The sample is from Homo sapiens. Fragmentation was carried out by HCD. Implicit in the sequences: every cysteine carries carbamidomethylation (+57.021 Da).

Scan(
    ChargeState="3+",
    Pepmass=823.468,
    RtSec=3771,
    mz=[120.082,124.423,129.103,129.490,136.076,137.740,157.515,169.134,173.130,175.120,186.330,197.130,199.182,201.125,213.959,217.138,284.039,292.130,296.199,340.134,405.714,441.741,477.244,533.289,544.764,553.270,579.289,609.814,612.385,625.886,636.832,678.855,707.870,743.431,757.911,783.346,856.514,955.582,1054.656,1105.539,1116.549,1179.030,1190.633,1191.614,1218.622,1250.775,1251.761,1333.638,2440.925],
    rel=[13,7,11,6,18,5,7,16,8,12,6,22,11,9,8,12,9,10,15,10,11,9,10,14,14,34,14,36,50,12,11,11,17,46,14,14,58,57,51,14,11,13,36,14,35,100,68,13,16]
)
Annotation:
y1 175.120
y5 612.385
y6 743.431
y7 856.514
y8 955.582
y9 1054.656
y11 1250.775
y11 2+ 625.886
b9 1105.539
b9 2+ 553.270
b10 1218.622
b10 2+ 609.814
b12 2+ 707.870
b9-NH3 2+ 544.764
a10 1190.633
internal-PV-CO 169.134
internal-PV 197.130
internal-YQ 292.130
internal-PVV 296.199
Y immonium 136.076
Top hit: RLKEDGDYQLPVVVLMLNLPR
Match confidence: highly likely, 90%
Modified residues: none
Chemical formula: C111H186N30O31S
Theoretical neutral mass: 2467.3621 Da
Bonds covered: 8 of 20
Precursor neutral mass: 2467.382 Da